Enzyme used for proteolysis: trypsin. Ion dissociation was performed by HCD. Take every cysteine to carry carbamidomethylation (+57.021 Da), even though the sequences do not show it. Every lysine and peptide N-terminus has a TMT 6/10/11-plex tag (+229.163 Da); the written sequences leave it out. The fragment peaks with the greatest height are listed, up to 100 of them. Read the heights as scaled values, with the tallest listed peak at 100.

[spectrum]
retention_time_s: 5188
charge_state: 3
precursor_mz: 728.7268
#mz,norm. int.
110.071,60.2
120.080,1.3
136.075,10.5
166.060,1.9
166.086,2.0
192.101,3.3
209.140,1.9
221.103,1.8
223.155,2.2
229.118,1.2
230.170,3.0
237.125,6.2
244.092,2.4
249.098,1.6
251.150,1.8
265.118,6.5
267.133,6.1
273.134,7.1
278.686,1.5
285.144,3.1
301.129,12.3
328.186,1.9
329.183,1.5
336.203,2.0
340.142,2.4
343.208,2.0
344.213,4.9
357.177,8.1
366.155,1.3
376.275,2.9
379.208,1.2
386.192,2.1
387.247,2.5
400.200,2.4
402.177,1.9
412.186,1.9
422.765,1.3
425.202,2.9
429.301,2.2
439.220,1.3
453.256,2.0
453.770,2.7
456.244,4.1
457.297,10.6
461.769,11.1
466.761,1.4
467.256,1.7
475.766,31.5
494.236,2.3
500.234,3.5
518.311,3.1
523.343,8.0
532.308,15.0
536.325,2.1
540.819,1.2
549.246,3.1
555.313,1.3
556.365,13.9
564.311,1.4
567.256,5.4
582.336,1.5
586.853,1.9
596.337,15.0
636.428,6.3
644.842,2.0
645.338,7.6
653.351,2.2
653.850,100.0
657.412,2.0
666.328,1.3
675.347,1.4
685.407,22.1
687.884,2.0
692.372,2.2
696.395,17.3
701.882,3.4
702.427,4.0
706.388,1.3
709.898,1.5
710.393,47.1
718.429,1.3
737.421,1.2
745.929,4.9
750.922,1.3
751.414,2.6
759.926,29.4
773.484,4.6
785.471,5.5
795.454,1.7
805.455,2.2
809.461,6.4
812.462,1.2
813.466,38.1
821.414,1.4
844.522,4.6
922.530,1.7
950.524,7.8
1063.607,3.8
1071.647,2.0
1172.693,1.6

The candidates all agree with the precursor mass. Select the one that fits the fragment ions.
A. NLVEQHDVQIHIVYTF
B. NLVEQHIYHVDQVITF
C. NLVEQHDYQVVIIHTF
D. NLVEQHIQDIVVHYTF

D, peptide NLVEQHIQDIVVHYTF. Matched b and y ions by option: 9 for A, 11 for B, 9 for C and 18 for D.

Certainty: secure, 99%
Fragment matches:
110.071 imm. H
120.080 imm. F
136.075 imm. Y
166.086 y1
223.155 int. HI-CO
229.118 int. VE
230.170 tag ion
237.125 int. YT-CO
244.092 int. QD
251.150 int. HI
265.118 int. YT
267.133 y2
273.134 int. HY-CO
301.129 int. HY
328.186 int. DIV
336.203 int. VVH
344.213 b1
357.177 int. VEQ
379.208 int. QHI
400.200 int. VHY
402.177 int. HYT
412.186 y3-H2O
429.301 a2
456.244 int. QDIV
457.297 b2
466.761 b6-H2O 2+
467.256 b6-NH3 2+
475.766 b6 2+
494.236 int. VEQH
532.308 b7 2+
549.246 y4-H2O
556.365 b3
567.256 y4
596.337 b8 2+
644.842 b9-H2O 2+
645.338 b9-NH3 2+
653.850 b9 2+
657.412 a4
666.328 y5
685.407 b4
701.882 b10-NH3 2+
710.393 b10 2+
750.922 b11-H2O 2+
751.414 b11-NH3 2+
759.926 b11 2+
785.471 a5
795.454 b5-H2O
809.461 b12 2+
813.466 b5
922.530 a6
950.524 b6
1063.607 b7